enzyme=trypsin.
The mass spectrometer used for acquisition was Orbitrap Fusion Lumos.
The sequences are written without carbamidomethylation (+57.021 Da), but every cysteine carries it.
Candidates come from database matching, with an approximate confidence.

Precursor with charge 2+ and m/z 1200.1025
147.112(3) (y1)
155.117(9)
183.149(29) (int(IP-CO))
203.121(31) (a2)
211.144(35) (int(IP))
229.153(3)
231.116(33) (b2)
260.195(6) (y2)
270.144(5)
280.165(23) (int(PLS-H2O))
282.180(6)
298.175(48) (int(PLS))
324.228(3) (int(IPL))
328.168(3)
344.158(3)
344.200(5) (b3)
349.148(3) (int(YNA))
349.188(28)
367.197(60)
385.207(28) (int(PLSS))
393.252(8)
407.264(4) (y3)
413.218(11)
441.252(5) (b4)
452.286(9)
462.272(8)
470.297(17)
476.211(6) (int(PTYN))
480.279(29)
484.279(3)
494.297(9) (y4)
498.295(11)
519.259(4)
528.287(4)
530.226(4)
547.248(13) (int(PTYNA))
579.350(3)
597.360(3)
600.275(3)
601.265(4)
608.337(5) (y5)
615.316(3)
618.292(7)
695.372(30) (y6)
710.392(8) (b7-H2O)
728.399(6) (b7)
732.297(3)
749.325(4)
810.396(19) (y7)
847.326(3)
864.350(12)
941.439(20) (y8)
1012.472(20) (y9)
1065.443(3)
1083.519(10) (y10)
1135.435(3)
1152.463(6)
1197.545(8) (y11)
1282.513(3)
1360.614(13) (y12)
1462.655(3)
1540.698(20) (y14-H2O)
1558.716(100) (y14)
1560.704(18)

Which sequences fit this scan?
VMIPLSSIPTYNAAMDSNSFLK (0.99)

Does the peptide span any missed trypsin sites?
There are none.

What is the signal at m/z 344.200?
At m/z 344.200 the ion is b3, which denotes the first 3 residues (VMI), charge 1+.

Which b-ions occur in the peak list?
b2, b3, b4 and b7.

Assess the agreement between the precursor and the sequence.
From the calculated m/z, 1200.1029, an error of -0.3 ppm follows.